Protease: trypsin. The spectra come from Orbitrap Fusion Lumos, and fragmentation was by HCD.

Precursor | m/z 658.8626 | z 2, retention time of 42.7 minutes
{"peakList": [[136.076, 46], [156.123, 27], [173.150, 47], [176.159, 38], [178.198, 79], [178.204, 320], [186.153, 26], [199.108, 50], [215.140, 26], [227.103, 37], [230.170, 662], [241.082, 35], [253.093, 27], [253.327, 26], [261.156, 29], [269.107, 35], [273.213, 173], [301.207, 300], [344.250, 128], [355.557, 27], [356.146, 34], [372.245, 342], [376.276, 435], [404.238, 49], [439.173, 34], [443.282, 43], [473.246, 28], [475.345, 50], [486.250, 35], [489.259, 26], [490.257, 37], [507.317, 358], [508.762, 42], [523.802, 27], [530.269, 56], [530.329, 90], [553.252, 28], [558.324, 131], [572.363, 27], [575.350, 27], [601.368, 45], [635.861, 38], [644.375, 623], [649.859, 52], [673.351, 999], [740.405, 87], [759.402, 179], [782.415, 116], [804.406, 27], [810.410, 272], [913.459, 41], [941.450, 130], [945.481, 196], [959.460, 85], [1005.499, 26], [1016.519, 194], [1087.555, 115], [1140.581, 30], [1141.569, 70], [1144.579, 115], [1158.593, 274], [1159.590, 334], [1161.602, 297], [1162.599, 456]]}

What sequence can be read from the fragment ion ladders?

In neutral form, the 2+ precursor at m/z 658.8626 has a mass of 1315.711 Da.

Start at 19.018 (water plus a proton) and follow the y series from the C-terminus:
y1 376.276: +357.258 = K(+229.16)
y2 507.317: +131.041 = M
y3 644.375: +137.058 = H
y4 759.402: +115.027 = D
y5 945.481: +186.079 = W
y6 1016.519: +71.038 = A
Last y -> MH+ (whole peptide): 300.20 = A with the terminal +229.16

b ions in order from the N-terminus, measured from a proton (1.007):
b1 301.207: +300.200 = A with the terminal +229.16
b2 372.245: +71.038 = A
b3 558.324: +186.079 = W
b4 673.351: +115.027 = D
b5 810.410: +137.059 = H
b6 941.450: +131.040 = M
Subtract the last b ion from the whole peptide (MH+, less water): 357.26 = K(+229.16)

Matched to (+229.16)-AAWDHMK(+229.16), 1315.711 Da calc.

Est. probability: 0.99
Annotated peaks: 673.351 [b4] | 230.170 [whole tag] | 644.375 [y3] | 376.276 [y1] | 507.317 [y2] | 372.245 [b2] | 301.207 [b1] | 810.410 [b5] | 945.481 [y5] | 1016.519 [y6] | 759.402 [y4] | 273.213 [a1] | 558.324 [b3] | 941.450 [b6] | 344.250 [a2] | 782.415 [a5] | 530.329 [a3] | 649.859 [parent-H2O^2] | 508.762 [y6^2] | 913.459 [a6] | 269.107 [internal-HM] | 439.173 [internal-WDH] | 473.246 [y5^2] | 253.093 [internal-DH]